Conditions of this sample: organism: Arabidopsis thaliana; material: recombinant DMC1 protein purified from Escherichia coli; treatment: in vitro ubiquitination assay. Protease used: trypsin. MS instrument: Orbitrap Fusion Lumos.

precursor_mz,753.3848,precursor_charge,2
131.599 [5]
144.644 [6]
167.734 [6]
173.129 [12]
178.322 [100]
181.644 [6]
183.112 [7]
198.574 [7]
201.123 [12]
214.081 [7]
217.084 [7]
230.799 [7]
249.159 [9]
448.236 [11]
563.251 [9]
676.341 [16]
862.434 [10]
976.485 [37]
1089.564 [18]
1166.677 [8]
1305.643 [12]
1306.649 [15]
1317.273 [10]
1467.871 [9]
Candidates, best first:
1. VTSELNSVIDSWR	0.99
Formula: C65H104N18O23
Theoretical neutral mass: 1504.7522 Da
Precursor mass error: +1.9 ppm
Bonds covered: 7 of 12
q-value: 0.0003
Precursor neutral mass: 1504.755 Da
Order not fixed by the main ion series: V1-T2, S3-E4, S7-V8, S11-R13
Labelled peaks:
131.599 [5] [none]
144.644 [6] [none]
167.734 [6] [none]
173.129 [12] [a2+]
178.322 [100] [none]
181.644 [6] [none]
183.112 [7] [b2-H2O+]
198.574 [7] [none]
201.123 [12] [b2+]
214.081 [7] [none]
217.084 [7] [internal-SE]
230.799 [7] [none]
249.159 [9] [none]
448.236 [11] [y3+]
563.251 [9] [y4+]
676.341 [16] [y5+]
862.434 [10] [y7+]
976.485 [37] [y8+]
1089.564 [18] [y9+]
1166.677 [8] [none]
1305.643 [12] [y11+]
1306.649 [15] [y11+ iso1]
1317.273 [10] [none]
1467.871 [9] [none]